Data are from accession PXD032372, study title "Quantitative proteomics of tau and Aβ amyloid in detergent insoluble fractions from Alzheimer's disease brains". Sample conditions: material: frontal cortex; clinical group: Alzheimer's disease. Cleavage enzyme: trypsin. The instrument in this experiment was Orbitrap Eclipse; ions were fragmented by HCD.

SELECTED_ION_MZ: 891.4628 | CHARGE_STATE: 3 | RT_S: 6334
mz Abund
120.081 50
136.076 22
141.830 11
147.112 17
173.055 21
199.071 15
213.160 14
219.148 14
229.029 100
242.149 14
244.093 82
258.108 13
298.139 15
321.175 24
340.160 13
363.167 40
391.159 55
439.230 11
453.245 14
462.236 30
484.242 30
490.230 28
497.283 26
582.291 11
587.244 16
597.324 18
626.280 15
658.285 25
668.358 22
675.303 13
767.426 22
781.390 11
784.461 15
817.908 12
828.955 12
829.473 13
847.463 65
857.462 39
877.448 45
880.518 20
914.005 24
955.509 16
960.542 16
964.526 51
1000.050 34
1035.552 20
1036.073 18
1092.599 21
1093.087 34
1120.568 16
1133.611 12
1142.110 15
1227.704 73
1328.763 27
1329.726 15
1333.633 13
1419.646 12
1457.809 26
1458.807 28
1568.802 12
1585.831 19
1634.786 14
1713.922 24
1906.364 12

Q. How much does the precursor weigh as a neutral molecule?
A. M = (m/z − 1.00728) × 3 = 2671.367 Da.

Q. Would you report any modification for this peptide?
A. No reportable modification.

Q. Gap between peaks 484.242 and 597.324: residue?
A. The difference is 113.082, which corresponds to leucine or isoleucine (L/I), residue mass 113.084.

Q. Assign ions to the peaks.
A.
m/z 120.081: immonium F
m/z 136.076: immonium Y
m/z 147.112: y1
m/z 213.160: int. LV
m/z 242.149: int. LGA
m/z 258.108: int. QE
m/z 321.175: y3
m/z 484.242: y4
m/z 597.324: y5
m/z 668.358: y6
m/z 767.426: y7
m/z 828.955: y15++
m/z 857.462: y16++
m/z 880.518: y8
m/z 914.005: y17++
m/z 955.509: y18-H2O++
m/z 964.526: y18++
m/z 1000.050: y19++
m/z 1035.552: y20++
m/z 1092.599: y21++
m/z 1133.611: y22-NH3++
m/z 1142.110: y22++
m/z 1227.704: y11
m/z 1328.763: y12
m/z 1457.809: y13
m/z 1458.807: y13 isotope
m/z 1568.802: y14-NH3
m/z 1585.831: y14
m/z 1713.922: y16

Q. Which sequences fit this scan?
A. NGAFVNAATLGAQETPLHLVALYSSK
P(correct): 0.90